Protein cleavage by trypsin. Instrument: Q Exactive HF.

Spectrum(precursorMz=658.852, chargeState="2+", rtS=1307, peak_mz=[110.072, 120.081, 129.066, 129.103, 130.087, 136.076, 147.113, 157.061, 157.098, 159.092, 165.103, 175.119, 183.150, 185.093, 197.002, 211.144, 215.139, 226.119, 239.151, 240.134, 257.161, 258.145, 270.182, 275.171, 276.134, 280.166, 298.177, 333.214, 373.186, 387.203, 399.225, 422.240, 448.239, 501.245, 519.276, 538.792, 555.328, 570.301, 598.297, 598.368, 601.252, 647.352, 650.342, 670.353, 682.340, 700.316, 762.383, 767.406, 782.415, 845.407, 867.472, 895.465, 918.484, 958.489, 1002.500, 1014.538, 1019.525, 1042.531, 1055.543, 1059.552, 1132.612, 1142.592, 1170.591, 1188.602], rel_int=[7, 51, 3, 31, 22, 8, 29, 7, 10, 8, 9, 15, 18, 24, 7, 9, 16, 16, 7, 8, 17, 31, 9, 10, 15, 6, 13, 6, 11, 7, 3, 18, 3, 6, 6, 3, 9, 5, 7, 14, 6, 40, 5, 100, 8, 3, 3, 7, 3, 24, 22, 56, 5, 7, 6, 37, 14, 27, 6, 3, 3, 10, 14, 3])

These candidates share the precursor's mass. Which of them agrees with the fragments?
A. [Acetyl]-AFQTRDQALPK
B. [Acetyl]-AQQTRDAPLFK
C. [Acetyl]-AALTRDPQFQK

C, namely [Acetyl]-AALTRDPQFQK. Count the b and y ions that match: 2 for A, 2 for B and 18 for C.

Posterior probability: 0.99
Labelled peaks:
  120.081 Imm-F
  129.103 y1-H2O
  130.087 y1-NH3
  147.113 y1
  157.098 a2
  185.093 b2
  215.139 int LT
  226.119 int PQ
  257.161 y2-H2O
  258.145 y2-NH3
  270.182 a3
  275.171 y2
  276.134 int QF
  280.166 b3-H2O
  298.177 b3
  373.186 int TRD
  399.225 b4
  422.240 y3
  448.239 b8 2+
  501.245 int PQFQ
  555.328 b5
  647.352 y5
  650.342 parent-NH3 2+
  670.353 b6
  762.383 y6
  767.406 b7
  867.472 a8
  895.465 b8
  918.484 y7
  1002.500 y8-NH3
  1014.538 a9
  1019.525 y8
  1042.531 b9
  1132.612 y9
  1142.592 a10
  1170.591 b10